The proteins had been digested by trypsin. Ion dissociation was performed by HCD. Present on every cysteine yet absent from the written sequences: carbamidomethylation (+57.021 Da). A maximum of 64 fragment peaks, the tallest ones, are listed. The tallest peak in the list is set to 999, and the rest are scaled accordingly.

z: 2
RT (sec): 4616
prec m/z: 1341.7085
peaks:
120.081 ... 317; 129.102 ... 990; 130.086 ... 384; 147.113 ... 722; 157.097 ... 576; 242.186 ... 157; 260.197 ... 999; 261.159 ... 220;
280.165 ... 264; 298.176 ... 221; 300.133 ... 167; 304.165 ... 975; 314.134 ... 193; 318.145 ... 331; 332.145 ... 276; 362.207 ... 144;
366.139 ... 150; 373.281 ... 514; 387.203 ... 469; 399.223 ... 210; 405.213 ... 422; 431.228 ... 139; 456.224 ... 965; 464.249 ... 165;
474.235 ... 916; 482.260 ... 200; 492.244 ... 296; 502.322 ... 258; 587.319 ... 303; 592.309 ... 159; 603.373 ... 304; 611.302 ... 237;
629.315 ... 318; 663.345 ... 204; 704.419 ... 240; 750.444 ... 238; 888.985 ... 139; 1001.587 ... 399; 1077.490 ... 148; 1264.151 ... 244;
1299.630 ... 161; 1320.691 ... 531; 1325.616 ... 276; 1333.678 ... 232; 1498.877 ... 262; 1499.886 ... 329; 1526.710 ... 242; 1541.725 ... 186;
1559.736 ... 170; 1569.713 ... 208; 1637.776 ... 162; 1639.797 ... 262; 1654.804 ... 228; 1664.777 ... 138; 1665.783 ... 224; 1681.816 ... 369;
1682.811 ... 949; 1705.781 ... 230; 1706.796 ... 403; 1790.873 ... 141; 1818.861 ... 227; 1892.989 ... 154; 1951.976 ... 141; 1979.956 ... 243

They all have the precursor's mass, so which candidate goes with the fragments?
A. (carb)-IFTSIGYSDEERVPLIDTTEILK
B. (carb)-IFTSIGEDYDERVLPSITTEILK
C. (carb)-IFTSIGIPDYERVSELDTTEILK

(carb)-IFTSIGEDYDERVLPSITTEILK (B).

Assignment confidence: 0.99
Peak labels:
mz,ion
147.113,y1
260.197,y2
373.281,y3
502.322,y4
603.373,y5
704.419,y6
1001.587,y9
1498.877,y13
888.985,y15++
157.097,b1
304.165,b2
405.213,b3
492.244,b4
1681.816,b14
130.086,y1-NH3
242.186,y2-H2O
387.203,b3-H2O
474.235,b4-H2O
587.319,b5-H2O
1664.777,b14-NH3
129.102,a1
464.249,a4
280.165,internal LPS-H2O
298.176,internal LPS
314.134,internal TTE-H2O
332.145,internal TTE
399.223,internal PSIT
629.315,internal PSITTE
120.081,imm F
1499.886,y13 isotope
1665.783,b14-NH3 isotope